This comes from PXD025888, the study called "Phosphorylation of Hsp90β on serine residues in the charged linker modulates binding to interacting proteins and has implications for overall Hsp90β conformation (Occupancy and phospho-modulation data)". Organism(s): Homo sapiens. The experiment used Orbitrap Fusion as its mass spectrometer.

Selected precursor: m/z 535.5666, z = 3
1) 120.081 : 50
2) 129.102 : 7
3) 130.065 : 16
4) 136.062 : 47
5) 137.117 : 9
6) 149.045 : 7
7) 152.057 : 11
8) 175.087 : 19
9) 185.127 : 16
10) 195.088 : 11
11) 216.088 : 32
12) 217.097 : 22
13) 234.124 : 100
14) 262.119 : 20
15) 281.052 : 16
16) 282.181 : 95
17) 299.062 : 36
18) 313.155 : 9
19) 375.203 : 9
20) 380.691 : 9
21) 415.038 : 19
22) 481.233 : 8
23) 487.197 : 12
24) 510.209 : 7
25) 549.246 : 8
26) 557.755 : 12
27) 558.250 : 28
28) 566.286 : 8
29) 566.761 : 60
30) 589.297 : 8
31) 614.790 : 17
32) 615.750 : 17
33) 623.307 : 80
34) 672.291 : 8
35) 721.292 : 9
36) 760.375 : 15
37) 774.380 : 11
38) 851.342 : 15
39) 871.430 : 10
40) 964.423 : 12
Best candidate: NFIGNSNHGSQS(+79.97)PR(+10.01)
Confidence: 0.90
Alternatives: NFIGNSNHGS(+79.97)QSPR(+10.01), probability 0.10
Same sequence; the site is what is uncertain.
Modifications: phosphorylation on S12 and a heavy SILAC label on R14
Formula: C56[13C]6H96N19[15N]4O25P
Calculated mass: 1603.6768 Da
Precursor mass error: +0.7 ppm
Intensity explained: 51%
Protein: Histone-lysine N-methyltransferase MECOM (MECOM, Q03112)
Organism: Homo sapiens
Neutral mass: 1603.678 Da
Ion assignments (first sequence): 234.124 [a2+], 282.181 [y2+], 566.761 [y11-H3PO4++], 120.081 [immonium F], 216.088 [y3-H2O++], 262.119 [b2+], 615.750 [y11++], 185.127 [y1+], 760.375 [y7-H3PO4+], 195.088 [int. HG], 375.203 [b3+], 721.292 [y6+], 380.691 [y7-H3PO4++], 672.291 [y12++], 481.233 [y9-H3PO4++]